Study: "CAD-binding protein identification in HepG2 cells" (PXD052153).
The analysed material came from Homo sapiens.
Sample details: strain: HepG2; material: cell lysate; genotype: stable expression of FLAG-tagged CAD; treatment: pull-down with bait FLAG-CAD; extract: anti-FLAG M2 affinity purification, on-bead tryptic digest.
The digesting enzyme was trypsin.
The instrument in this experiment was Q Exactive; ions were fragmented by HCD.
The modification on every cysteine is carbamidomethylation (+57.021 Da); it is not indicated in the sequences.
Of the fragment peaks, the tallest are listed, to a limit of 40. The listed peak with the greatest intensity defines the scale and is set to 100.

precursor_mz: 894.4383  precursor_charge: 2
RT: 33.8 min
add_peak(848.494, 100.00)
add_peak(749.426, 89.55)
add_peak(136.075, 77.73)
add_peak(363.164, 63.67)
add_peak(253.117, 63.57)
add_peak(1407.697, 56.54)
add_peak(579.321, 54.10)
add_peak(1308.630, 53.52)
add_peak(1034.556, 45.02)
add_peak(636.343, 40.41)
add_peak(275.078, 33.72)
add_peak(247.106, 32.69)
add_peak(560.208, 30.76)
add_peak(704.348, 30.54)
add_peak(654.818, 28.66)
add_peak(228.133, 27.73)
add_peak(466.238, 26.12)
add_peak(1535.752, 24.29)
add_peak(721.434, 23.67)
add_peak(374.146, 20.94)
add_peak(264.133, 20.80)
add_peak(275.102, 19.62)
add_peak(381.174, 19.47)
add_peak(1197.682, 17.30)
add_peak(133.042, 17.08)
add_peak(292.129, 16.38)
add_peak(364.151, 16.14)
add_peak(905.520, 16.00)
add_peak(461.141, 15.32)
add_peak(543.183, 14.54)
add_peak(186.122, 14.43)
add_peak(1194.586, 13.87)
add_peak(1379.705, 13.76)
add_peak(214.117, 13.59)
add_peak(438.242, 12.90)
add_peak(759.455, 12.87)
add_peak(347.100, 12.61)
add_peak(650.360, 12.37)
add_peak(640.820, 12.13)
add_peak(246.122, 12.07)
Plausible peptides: {"VTQHLGIVGECNVQYA": "99%"}
Modifications: only the fixed ones
Error: -2.9 ppm
Intensity explained: 87%
Bond coverage: 11 of 15
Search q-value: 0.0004
Organism: Homo sapiens
Neutral mass: 1786.862 Da
Termini: one end was not made by the enzyme
Order not shown by the fragments: V1-H4, Y15-A16
Interpreted peaks:
* 253.117 = y2 +YA
* 381.174 = y3 +Q
* 466.238 = b4
* 579.321 = b5 +L
* 636.343 = b6 +G
* 749.426 = b7 +I
* 848.494 = b8 +V
* 905.520 = b9 +G
* 1034.556 = b10 +E
* 1194.586 = b11 +C
* 1308.630 = b12 +N
* 654.818 = b12^2
* 1407.697 = b13 +V
* 704.348 = b13^2
* 1535.752 = b14 +Q
* 363.164 = y3-18
* 364.151 = y3-17
* 438.242 = a4
* 721.434 = a7
* 1379.705 = a13
* 186.122 = internal-NV-28
* 214.117 = internal-NV
* 228.133 = internal-VQ
* 264.133 = internal-QY-28
* 275.078 = internal-CN
* 292.129 = internal-QY
* 347.100 = internal-GEC
* 374.146 = internal-CNV
* 461.141 = internal-GECN
* 133.042 = imm. C(cam)
* 136.075 = imm. Y